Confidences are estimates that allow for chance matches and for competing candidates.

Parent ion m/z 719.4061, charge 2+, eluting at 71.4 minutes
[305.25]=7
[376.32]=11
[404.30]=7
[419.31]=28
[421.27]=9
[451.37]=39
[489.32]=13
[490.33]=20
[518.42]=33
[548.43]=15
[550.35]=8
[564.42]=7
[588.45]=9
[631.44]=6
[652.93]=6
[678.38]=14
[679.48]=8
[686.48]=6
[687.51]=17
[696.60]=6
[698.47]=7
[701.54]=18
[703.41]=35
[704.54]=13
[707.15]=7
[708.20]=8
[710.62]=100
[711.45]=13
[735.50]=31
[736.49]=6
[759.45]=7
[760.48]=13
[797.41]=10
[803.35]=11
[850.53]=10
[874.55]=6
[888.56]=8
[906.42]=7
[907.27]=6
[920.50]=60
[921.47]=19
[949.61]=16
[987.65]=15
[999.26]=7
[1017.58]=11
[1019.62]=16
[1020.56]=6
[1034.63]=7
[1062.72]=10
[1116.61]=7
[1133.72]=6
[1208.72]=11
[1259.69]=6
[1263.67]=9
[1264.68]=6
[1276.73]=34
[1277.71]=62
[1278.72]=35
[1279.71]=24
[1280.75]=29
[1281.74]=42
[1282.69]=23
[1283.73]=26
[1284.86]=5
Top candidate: [+304.2071]-NVPVSSEVFR [98%]
Calculated monoisotopic mass: 1436.7948 Da
Mass error: +2.0 ppm
From protein: Poly [ADP-ribose] polymerase (Parp14, F1LZ05)
Position in protein: 528-537
Protein's organism: Rattus norvegicus
Observed mass: 1436.798 Da
Order not shown by the fragments: P3-S6
Peak identities:
m/z 305.25: y2-NH3+
m/z 404.30: y3-NH3+
m/z 419.31: b1+
m/z 421.27: y3+
m/z 490.33: a2+
m/z 518.42: b2+
m/z 550.35: y4+
m/z 686.48: a4+
m/z 696.60: b4-H2O+
m/z 710.62: prec-H2O++
m/z 888.56: b6+
m/z 920.50: y8+
m/z 921.47: y8+ M+1
m/z 1017.58: b7+
m/z 1019.62: y9+
m/z 1020.56: y9+ M+1
m/z 1116.61: b8+
m/z 1263.67: b9+
m/z 1264.68: b9+ M+1

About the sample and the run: The biological material was derived from Rattus norvegicus. The protein sample was treated with trypsin for digestion. Spectra were recorded on Orbitrap Fusion Lumos using CID fragmentation. Fragments were measured at unit resolution, so match them within 0.5 m/z.